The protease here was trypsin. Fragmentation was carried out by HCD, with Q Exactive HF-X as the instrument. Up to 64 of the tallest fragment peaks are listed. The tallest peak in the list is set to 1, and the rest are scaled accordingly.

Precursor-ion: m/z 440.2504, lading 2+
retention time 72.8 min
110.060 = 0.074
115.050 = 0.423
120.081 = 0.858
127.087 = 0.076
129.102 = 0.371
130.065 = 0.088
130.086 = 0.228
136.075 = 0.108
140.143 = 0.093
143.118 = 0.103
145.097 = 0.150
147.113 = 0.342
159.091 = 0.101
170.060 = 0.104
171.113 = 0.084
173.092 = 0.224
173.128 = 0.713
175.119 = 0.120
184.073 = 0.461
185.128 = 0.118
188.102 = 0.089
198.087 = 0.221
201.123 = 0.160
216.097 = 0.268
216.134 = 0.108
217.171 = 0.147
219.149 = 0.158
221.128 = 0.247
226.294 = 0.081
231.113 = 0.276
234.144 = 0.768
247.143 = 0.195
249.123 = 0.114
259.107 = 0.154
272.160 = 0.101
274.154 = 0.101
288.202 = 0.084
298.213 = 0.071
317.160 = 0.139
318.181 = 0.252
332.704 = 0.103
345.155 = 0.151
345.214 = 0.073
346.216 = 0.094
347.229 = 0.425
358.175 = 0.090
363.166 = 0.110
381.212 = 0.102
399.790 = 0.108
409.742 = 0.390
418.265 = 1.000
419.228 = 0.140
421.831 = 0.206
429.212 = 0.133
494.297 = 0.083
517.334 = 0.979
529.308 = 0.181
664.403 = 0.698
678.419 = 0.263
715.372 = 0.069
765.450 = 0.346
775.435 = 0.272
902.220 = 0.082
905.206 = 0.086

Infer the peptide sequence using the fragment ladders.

Precursor neutral mass is 878.486 Da (m/z 440.2504, charge state 2+).

The y ions, taken from the C-terminus, build up from water plus a proton (19.018):
y1 147.113: +128.095 = K
y2 234.144: +87.031 = S
y3 347.229: +113.085 = L/I
y4 418.265: +71.036 = A
y5 517.334: +99.069 = V
y6 664.403: +147.069 = F
y7 765.450: +101.047 = T
From the final y ion to the full peptide (MH+): 114.04 = possibly N, or G + G

The b series is read from the N-terminus and starts from a proton (1.007):
b? 115.050: +114.043 = possibly N, or G + G
b? 216.097: +101.047 = T
b? 363.166: +147.069 = F

So far the sequence reads [114.043]TFVALSK, with masses in place of the unread parts. Each L may be isoleucine.

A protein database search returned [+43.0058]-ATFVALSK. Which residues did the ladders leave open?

The gap of 114.043 is [+43.0058]-A, calculated 114.043.
Whole peptide: calculated 878.486 Da, measured 878.486.

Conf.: high
Identified fragments: 115.05 = b1; 120.08 = Imm-F; 129.10 = y1-H2O; 130.09 = y1-NH3; 143.12 = int(VA-CO); 147.11 = y1; 171.11 = int(VA); 185.13 = int(AL); 188.10 = a2; 198.09 = b2-H2O; 201.12 = y4-NH3^2; 216.10 = b2; 216.13 = y2-H2O; 219.15 = int(FV-CO); 221.13 = int(TF-CO); 231.11 = int(TF-H2O); 234.14 = y2; 247.14 = int(FV); 249.12 = int(TF); 272.16 = int(ALS); 318.18 = int(FVA); 332.70 = y6^2; 345.16 = b3-H2O; 347.23 = y3; 363.17 = b3; 418.27 = y4; 419.23 = int(TFVA); 517.33 = y5; 664.40 = y6; 715.37 = b7-H2O; 765.45 = y7